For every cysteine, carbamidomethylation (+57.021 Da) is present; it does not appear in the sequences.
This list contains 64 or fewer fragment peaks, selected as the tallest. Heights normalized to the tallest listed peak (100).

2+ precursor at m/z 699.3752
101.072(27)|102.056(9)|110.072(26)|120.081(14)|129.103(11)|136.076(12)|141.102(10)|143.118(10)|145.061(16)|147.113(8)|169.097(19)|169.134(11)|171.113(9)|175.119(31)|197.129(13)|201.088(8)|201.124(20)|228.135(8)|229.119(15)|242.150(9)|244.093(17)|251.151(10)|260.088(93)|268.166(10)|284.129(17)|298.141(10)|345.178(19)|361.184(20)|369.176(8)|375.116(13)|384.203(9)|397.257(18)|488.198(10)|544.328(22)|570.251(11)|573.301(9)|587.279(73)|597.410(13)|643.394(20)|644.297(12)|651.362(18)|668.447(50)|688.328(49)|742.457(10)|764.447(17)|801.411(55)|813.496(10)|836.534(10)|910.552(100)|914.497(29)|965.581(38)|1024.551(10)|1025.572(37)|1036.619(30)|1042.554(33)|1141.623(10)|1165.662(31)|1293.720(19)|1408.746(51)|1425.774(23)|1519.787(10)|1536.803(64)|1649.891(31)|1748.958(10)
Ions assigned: 147.113 (y1), 397.257 (y3), 544.328 (y4), 643.394 (y5), 742.457 (y6), 813.496 (y7), 910.552 (y8), 1025.572 (y9), 145.061 (b2), 260.088 (b3), 488.198 (b5), 129.103 (y1-H2O), 268.166 (internal-PAV), 384.203 (internal-VFH), 651.362 (internal-PAVVFH), 110.072 (imm. H), 120.081 (imm. F)
Candidate: SGDIDPAVVFHLK
Probability correct: 0.99
Could also be: none
PTMs: none
Chemical formula: C64H100N16O19
Explained intensity: 30%
Backbone bonds with an ion: 10 of 12
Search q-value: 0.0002
Protein match: Acetate kinase (ackA, A0ABY3Z043)
Position in protein: 247-259
Organism: Streptomyces rimosus
Residues whose order the peaks leave open: S1-G2, H11-L12

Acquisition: Species of origin: Streptomyces rimosus subsp. rimosus. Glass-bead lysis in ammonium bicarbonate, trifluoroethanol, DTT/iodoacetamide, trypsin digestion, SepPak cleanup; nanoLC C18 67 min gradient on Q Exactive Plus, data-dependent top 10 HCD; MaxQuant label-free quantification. The sample: material: cells. Proteolysis: trypsin. These are deconvoluted peaks, so an ion of higher charge, the precursor included, can appear at its 1+ m/z.